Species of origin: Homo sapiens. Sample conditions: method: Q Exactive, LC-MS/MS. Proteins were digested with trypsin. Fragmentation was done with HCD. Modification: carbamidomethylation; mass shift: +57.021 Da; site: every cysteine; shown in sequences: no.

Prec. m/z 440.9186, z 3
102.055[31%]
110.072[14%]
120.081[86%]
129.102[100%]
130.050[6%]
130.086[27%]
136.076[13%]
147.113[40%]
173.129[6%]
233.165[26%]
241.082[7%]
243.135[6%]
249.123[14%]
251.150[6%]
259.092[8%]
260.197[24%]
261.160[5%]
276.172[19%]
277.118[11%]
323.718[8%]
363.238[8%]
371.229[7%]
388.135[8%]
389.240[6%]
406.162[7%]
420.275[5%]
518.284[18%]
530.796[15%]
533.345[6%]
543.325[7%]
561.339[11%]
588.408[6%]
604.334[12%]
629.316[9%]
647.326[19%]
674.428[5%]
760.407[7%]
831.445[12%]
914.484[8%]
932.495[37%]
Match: LFKTALEEEIK
Match confidence: very strong
Other possibilities: none found
Molecular formula: C61H101N13O19
Calculated mass: 1319.7337 Da
Mass error: +0.2 ppm
Explained intensity: 85%
Order not shown by the fragments: K3-T4
Fragment assignments: 102.055 Imm-E | 120.081 Imm-F | 129.102 y1-H2O | 130.086 y1-NH3 | 147.113 y1 | 233.165 a2 | 241.082 int(EE-H2O) | 243.135 int(LE) | 259.092 int(EE) | 260.197 y2 | 261.160 b2 | 276.172 int(FK) | 371.229 y3-H2O | 388.135 int(EEE) | 389.240 y3 | 518.284 y4 | 530.796 y9++ | 533.345 a5 | 543.325 b5-H2O | 561.339 b5 | 604.334 y10++ | 629.316 y5-H2O | 647.326 y5 | 674.428 b6 | 760.407 y6 | 831.445 y7 | 914.484 b8-H2O | 932.495 b8